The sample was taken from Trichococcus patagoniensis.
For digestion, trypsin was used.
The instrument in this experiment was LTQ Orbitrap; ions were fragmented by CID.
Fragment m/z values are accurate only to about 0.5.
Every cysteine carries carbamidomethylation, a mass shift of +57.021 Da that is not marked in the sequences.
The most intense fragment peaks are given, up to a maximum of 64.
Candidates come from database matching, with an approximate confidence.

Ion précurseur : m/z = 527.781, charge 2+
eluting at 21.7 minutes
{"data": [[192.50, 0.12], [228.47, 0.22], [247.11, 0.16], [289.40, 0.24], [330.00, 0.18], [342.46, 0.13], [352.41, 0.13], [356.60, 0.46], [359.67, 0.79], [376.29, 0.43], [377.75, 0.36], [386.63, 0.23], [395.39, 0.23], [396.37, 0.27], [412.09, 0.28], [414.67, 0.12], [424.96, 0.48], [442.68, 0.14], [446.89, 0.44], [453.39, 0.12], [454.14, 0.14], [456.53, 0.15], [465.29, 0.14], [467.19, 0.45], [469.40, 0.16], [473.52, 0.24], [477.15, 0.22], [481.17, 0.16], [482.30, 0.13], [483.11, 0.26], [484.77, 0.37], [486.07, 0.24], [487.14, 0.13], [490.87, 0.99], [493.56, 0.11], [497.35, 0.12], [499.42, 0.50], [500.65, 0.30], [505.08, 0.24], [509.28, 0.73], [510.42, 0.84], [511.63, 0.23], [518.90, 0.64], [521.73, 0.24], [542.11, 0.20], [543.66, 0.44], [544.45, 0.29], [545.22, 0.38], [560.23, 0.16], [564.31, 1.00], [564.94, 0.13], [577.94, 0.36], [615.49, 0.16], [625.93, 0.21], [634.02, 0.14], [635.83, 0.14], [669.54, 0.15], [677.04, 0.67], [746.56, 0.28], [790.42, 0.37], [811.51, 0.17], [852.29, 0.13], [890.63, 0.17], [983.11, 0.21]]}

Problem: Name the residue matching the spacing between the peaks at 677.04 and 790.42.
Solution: Measured gap 113.38 versus residue mass 113.08: a match to leucine or isoleucine (L/I).

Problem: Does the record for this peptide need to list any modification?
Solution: The answer is no.

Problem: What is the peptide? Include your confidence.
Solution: YTILSTSNR
How sure: 99%
Also possible: n/a

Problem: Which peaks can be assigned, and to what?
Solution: 477.15 (y4); 677.04 (y6); 790.42 (y7); 377.75 (b3); 490.87 (b4); 577.94 (b5); 518.90 (precursor-H2O++)

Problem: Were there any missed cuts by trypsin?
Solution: It has none.